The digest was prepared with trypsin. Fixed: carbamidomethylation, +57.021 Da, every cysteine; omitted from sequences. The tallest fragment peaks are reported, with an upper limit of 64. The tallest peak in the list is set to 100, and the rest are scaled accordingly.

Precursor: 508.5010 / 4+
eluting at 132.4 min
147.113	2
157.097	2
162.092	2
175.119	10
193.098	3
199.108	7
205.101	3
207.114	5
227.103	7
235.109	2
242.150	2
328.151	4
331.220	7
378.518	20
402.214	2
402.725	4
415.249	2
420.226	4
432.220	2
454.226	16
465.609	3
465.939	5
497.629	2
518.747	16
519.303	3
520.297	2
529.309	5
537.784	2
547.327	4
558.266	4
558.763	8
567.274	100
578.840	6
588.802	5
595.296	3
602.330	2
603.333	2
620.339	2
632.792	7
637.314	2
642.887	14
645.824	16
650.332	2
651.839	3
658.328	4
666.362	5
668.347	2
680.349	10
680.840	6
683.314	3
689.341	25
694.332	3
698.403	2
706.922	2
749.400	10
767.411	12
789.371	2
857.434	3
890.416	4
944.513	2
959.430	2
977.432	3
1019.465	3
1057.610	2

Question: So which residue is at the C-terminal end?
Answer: Arginine, symbol R.

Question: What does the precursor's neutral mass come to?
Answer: Computed: 2029.975 Da. Method: (m/z − 1.00728) × 4.

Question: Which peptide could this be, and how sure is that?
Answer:
1) GYKAVFTMPETMSQERR, secure, 99%

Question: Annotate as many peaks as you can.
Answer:
- 175.119: y1
- 331.220: y2
- 454.226: y7^2+
- 518.747: y8^2+
- 567.274: y9^2+
- 378.518: y9^3+
- 632.792: y10^2+
- 683.314: y11^2+
- 420.226: b4
- 666.362: b6
- 767.411: b7
- 658.328: y5-NH3
- 789.371: y6-NH3
- 890.416: y7-NH3
- 1019.465: y8-NH3
- 558.266: y9-H2O^2+
- 558.763: y9-NH3^2+
- 402.214: b4-H2O
- 749.400: b7-H2O
- 193.098: a2
- 199.108: internal PE-CO
- 227.103: internal PE
- 328.151: internal PET